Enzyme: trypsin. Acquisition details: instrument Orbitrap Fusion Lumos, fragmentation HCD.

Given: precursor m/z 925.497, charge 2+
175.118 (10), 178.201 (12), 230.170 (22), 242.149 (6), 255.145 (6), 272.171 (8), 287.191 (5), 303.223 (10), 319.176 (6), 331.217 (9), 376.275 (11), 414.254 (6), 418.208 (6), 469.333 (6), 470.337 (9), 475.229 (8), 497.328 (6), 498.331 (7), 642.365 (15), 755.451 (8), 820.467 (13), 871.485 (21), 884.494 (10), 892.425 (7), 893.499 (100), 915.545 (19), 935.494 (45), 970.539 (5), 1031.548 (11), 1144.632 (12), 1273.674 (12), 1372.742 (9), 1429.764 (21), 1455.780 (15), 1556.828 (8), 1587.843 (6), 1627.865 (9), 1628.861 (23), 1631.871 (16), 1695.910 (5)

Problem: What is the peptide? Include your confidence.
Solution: [TMT6plex]-TM[Oxidation]VELSQTQTLTPR (0.99)

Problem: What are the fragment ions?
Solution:
mz,ion
175.12,y1
272.17,y2
1031.55,y9
1144.63,y10
1273.67,y11
1372.74,y12
331.22,b1
255.15,y2-NH3
1455.78,y13-CH4SO
414.25,b2-CH4SO
642.37,b4-CH4SO
755.45,b5-CH4SO
970.54,b7-CH4SO
303.22,a1
893.50,parent-CH4SO 2+
230.17,tag ion

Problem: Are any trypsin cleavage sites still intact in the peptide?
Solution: No missed sites.